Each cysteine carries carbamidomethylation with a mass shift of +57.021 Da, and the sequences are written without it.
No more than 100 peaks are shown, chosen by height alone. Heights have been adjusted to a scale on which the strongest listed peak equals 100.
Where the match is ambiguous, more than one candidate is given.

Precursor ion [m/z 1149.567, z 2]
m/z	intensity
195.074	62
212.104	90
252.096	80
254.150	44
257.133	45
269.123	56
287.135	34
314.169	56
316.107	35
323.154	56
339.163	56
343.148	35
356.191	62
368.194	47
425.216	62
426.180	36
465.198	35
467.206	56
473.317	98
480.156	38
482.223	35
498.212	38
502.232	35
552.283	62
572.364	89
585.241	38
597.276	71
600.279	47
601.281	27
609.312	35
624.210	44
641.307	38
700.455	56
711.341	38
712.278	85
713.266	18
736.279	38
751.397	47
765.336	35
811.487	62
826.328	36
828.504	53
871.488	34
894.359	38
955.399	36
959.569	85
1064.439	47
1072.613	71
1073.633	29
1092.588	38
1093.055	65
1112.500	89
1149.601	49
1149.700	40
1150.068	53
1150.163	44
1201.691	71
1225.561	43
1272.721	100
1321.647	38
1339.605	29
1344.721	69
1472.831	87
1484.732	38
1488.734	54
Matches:
- NPGVGNGDDEAAELMQQVNVLK: high
Modifications: none; Molecular formula: C95H156N28O36S; Theoretical neutral mass: 2297.0958 Da; Intensity explained: 28%; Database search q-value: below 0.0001; Protein match: Microtubule-associated protein RP/EB family member 1 (MAPRE1, Q15691); Protein positions: 183-204; Order not fixed by the main ion series: N1-P2, N6-D9, E10-A11, A12-E13, Q16-V18, N19-K22
Assignments: 473.32 y(4) | 828.50 y(7) | 1072.61 y(9) | 1272.72 y(11) | 212.10 b(2) | 269.12 b(3) | 368.19 b(4) | 425.22 b(5) | 826.33 b(9) | 1339.61 b(14) | 195.07 b(2)-NH3 | 252.10 b(3)-NH3 | 254.15 internal-PGV | 356.19 internal-QQV | 502.23 internal-ELMQ

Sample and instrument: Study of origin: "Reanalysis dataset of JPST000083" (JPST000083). Species: Homo sapiens. Experimental condition: strain: 414C2 induced pluripotent stem cell line; material: cells. The sample was digested using trypsin. MS used: TripleTOF 5600.